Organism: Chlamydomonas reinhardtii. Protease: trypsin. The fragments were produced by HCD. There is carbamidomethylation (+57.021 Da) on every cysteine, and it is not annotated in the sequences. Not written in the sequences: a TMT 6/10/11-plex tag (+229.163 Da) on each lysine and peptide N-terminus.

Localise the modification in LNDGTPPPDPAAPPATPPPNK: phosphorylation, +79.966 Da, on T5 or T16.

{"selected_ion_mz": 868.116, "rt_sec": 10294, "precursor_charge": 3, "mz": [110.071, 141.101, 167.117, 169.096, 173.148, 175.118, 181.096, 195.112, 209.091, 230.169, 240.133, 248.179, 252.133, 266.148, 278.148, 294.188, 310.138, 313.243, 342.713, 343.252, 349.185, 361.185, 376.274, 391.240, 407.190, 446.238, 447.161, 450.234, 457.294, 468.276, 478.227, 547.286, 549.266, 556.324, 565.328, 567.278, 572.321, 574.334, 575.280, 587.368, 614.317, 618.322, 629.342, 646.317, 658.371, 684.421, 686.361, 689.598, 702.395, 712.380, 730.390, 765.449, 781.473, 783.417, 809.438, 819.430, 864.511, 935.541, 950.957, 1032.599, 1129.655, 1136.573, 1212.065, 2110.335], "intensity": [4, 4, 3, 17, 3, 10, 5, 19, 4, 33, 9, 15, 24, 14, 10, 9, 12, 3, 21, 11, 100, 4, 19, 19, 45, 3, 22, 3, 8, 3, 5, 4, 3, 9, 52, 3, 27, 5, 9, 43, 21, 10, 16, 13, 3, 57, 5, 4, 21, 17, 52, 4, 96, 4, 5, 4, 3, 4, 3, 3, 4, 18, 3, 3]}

Fits T16, not T5: y9++ at 614.317, b5+ at 730.390 and b9+ at 1136.573. T16 carries the modification: LNDGTPPPDPAAPPAT[+79.9663]PPPNK.

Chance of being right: 99%
Labelled peaks: PA-CO internal = 141.10, PP-CO internal = 167.12, PA internal = 169.10, PP internal = 195.11, cleaved tag = 230.17, PAA internal = 240.13, APP internal = 266.15, y3++ = 294.19, PPD internal = 310.14, y4++ = 342.71, b1+ = 343.25, y1+ = 376.27, y5++ = 391.24, PPPD internal = 407.19, PPAT[+79.9663] internal = 447.16, b2+ = 457.29, y7-H3PO4++ = 468.28, PPDPA internal = 478.23, PPDPAA internal = 549.27, y9-H3PO4++ = 565.33, b3+ = 572.32, PPPDPA internal = 575.28, y3+ = 587.37, y9++ = 614.32, b4+ = 629.34, y4+ = 684.42, a5+ = 702.40, b5-H2O+ = 712.38, b5+ = 730.39, y5+ = 781.47, b6-H2O+ = 809.44, y6-H3PO4+ = 864.51, y7-H3PO4+ = 935.54, y8-H3PO4+ = 1032.60, y9-H3PO4+ = 1129.66, b9+ = 1136.57